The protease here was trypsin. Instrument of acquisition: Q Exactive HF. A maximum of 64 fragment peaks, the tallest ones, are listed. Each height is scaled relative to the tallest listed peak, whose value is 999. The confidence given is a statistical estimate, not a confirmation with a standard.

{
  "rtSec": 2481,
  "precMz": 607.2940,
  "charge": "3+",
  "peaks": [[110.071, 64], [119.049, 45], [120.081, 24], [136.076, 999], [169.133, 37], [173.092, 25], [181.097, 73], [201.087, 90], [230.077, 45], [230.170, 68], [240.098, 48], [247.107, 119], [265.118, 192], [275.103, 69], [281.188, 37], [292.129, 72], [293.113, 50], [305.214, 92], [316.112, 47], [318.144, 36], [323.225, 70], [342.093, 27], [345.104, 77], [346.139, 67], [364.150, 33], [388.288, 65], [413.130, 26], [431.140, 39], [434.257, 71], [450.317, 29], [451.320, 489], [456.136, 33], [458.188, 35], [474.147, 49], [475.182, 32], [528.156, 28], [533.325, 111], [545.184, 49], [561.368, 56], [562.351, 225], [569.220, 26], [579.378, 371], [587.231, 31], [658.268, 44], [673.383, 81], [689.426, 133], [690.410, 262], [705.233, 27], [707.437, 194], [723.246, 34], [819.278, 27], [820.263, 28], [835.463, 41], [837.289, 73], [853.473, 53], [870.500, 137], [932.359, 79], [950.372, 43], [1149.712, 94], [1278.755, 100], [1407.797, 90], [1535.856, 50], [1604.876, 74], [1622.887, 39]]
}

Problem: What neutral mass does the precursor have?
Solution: Neutral mass: 1818.860 Da; formula: (m/z − 1.00728) × 3.

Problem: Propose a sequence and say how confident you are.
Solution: EYAEDDNIYQQK(+304.21)
Confidence in the match: high

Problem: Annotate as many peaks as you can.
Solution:
- 451.320: y1
- 579.378: y2
- 707.437: y3
- 870.500: y4
- 293.113: b2
- 364.150: b3
- 723.246: b6
- 837.289: b7
- 950.372: b8
- 561.368: y2-H2O
- 562.351: y2-NH3
- 689.426: y3-H2O
- 690.410: y3-NH3
- 853.473: y4-NH3
- 275.103: b2-H2O
- 346.139: b3-H2O
- 475.182: b4-H2O
- 705.233: b6-H2O
- 819.278: b7-H2O
- 820.263: b7-NH3
- 932.359: b8-H2O
- 265.118: a2
- 173.092: internal AE-CO
- 201.087: internal AE
- 230.077: internal DN
- 292.129: internal YQ
- 316.112: internal AED
- 345.104: internal DDN
- 431.140: internal AEDD
- 458.188: internal DDNI
- 474.147: internal EDDN
- 136.076: imm(Y)
- 305.214: whole tag

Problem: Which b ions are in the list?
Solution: b2, b3, b6, b7 and b8.

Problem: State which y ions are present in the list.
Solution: y1, y2, y3 and y4.

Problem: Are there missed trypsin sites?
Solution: Missed sites: 0.

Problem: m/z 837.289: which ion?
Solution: The ion b7 accounts for m/z 837.289: the first 7 residues (EYAEDDN), charge 1+.